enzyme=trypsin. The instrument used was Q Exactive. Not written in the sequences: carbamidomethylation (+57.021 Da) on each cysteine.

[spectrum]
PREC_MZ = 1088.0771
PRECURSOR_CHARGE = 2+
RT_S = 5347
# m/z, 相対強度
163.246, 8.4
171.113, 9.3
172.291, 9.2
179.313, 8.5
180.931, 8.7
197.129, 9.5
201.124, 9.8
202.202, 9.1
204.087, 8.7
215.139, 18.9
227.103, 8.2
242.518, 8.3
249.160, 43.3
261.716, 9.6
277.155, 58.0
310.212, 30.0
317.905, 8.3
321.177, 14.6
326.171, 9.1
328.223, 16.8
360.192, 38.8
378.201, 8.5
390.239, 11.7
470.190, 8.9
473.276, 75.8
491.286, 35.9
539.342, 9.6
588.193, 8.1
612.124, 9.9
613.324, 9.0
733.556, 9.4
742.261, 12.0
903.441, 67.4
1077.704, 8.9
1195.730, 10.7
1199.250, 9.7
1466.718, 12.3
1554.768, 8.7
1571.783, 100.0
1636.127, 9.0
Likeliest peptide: IYITLPEVETLPEENISSK [90%]
PTMs: none; Formula: C98H159N21O34; Calculated monoisotopic mass: 2174.1358 Da; Intensity explained: 74%; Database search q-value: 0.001
Assigned peaks: {"IT-H2O internal": 197.129, "IS internal": 201.124, "IT internal": 215.139, "PE internal": 227.103, "a_2": 249.160, "b_2": 277.155, "ITL-H2O internal": 310.212, "y_3": 321.177, "PEV internal": 326.171, "ITL internal": 328.223, "YIT-H2O internal": 360.192, "YIT internal": 378.201, "b_3": 390.239, "PEEN internal": 470.190, "b_4-H2O": 473.276, "b_4": 491.286, "y_8": 903.441, "y_14-NH3": 1554.768, "y_14": 1571.783}